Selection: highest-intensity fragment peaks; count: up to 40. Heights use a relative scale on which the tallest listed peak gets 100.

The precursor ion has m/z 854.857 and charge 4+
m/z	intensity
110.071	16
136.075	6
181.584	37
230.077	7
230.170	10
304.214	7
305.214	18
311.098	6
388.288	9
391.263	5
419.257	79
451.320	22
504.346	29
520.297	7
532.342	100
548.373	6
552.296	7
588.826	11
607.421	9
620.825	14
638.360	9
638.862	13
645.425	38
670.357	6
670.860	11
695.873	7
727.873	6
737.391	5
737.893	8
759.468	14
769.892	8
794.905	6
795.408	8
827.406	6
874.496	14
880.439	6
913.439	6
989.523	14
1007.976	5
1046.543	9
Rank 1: (tmtpro)-NILNDDGS(ph)S(ph)DGNDT(ph)DVHSM(ox)FDRK(tmtpro)
Estimated confidence: probable
Mods: a TMTpro tag on the N-terminus, phosphorylation on S8, phosphorylation on S9, phosphorylation on T14, oxidation on M19 and a TMTpro tag on K23 | Intensity explained: 76% | Observed mass: 3415.399 Da | Residues whose order the peaks leave open: S8-T14, S18-D21
Annotated peaks:
110.071	16	imm(H)
136.075	6	?
181.584	37	?
230.077	7	int. ND
230.170	10	?
304.214	7	y2^2
305.214	18	tag ion
311.098	6	?
388.288	9	?
391.263	5	a1
419.257	79	b1
451.320	22	y1
504.346	29	a2
520.297	7	y6-64^2
532.342	100	b2
548.373	6	?
552.296	7	y6^2
588.826	11	y7-64^2
607.421	9	y2
620.825	14	y7^2
638.360	9	y8-64^2
638.862	13	y8-64^2 13C
645.425	38	b3
670.357	6	y8^2
670.860	11	?
695.873	7	y9-64^2
727.873	6	y9^2
737.391	5	?
737.893	8	?
759.468	14	b4
769.892	8	?
794.905	6	?
795.408	8	?
827.406	6	?
874.496	14	b5
880.439	6	?
913.439	6	?
989.523	14	b6
1007.976	5	?
1046.543	9	b7

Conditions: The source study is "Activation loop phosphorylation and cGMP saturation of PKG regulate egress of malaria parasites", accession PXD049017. This sample is of Plasmodium falciparum 3D7 origin. Sample conditions: strain: 3D7; material: schizonts; treatment: compound 2 for 2 h then washout for 15 min; extract: phosphopeptides (SMOAC TiO2 and Fe-NTA), high pH reversed-phase fraction; tmt mix: PKG-GFP control, pkg T695A and pkg T695E lines (rapamycin treated), 3 biological x 2 technical replicates; fraction: 4. Proteolysis: trypsin. The peptide ions were fragmented by HCD; the mass spectrometer was Orbitrap Eclipse.